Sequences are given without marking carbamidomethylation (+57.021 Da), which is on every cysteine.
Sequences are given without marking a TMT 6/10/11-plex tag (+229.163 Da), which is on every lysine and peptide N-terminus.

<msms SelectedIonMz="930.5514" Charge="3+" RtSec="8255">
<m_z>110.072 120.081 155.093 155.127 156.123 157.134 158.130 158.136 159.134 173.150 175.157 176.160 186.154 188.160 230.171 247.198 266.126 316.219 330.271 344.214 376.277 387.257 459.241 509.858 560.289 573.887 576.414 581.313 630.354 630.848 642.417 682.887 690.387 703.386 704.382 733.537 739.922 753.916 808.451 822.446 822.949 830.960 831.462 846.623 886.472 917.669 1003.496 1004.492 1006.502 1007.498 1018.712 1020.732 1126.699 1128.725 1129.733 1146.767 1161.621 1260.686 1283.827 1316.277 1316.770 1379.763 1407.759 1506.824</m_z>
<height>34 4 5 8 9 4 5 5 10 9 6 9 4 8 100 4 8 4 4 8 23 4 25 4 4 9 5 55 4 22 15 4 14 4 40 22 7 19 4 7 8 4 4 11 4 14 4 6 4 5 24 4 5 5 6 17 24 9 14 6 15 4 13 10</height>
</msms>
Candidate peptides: {"NDTKEDVFVHQTAIKK": 0.99}
Modified residues: only the fixed ones; Chemical formula: C114[13C]16H213N27[15N]4O35; Precursor mass error: +2.3 ppm; Intensity explained: 73%; Neutral mass: 2788.632 Da; Residues the ladder does not order: K4-D6, T12-A13
Annotation: 110.072 is Imm-H, 120.081 is Imm-F, 230.171 is whole tag, 266.126 is internal HQ, 316.219 is a1, 344.214 is b1, 376.277 is y1, 459.241 is b2, 509.858 is y5++, 560.289 is b3, 573.887 is y6++, 581.313 is b6++, 630.848 is b7++, 642.417 is y7++, 703.386 is internal DTKE, 704.382 is b8++, 733.537 is y2, 753.916 is b9++, 822.446 is b10++, 822.949 is b10++ M+1, 846.623 is y3, 886.472 is b11++, 1018.712 is y5, 1129.733 is y6-NH3, 1146.767 is y6, 1161.621 is b6, 1260.686 is b7, 1283.827 is y7, 1379.763 is a8, 1407.759 is b8, 1506.824 is b9

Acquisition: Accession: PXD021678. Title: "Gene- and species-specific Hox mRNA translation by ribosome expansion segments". In terms of species, the sample is from Mus musculus. The study asks how a stem-loop in the 5' UTR of mouse Hoxa9 mRNA recruits ribosomes through rRNA expansion segment ES9S. RNA-protein complexes were pulled down with 4xS1m-aptamer fusion RNAs (Hoxa9 elements P3 and P4 in C3H/10T1/2 cell lysate; Hoxa9 IRES180 and an unrelated viral IRES in E11.5 embryo lysate) against an aptamer-only control, and quantified by TMT 6plex. Conditions of this sample: strain: C3H/10T1/2; material: cell lysate; extract: 4xS1m aptamer RNA pulldown, RNase A eluate. The proteins were cleaved with trypsin. Recorded with HCD fragmentation (instrument: LTQ Orbitrap Elite).